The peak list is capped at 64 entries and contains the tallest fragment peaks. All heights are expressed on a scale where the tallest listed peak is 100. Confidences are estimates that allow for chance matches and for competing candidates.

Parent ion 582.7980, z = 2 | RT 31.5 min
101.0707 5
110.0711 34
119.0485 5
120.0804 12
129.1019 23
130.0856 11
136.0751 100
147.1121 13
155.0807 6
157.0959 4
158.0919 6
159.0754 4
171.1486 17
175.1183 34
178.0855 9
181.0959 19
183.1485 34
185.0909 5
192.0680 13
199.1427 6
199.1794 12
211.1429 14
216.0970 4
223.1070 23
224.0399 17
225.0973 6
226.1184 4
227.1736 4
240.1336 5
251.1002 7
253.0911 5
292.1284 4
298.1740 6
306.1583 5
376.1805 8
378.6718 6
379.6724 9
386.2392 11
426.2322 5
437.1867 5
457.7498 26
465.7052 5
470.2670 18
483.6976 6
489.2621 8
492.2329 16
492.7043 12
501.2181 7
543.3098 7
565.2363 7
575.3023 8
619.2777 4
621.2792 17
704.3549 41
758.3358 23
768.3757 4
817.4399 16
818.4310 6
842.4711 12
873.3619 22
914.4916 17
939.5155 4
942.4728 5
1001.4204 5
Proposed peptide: YSPLSQINDK (prob. 0.99)
Modified residues: none | Elemental formula: C51H81N13O18 | Error: -0.7 ppm | Backbone bonds with an ion: 6 of 9 | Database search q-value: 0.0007 | Order not fixed by the main ion series: Y1-S2, S5-Q6, N8-D9
Peak identities:
* 101.0707 = immonium Q
* 129.1019 = y1-H2O
* 130.0856 = y1-NH3
* 136.0751 = immonium Y
* 147.1121 = y1
* 223.1070 = a2
* 251.1002 = b2
* 298.1740 = int(SPL)
* 376.1805 = y3
* 426.2322 = int(PLSQ)
* 457.7498 = y8 2+
* 489.2621 = y4
* 704.3549 = y6
* 817.4399 = y7
* 914.4916 = y8

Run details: Digestion: trypsin. For these measurements the instrument was Q Exactive HF.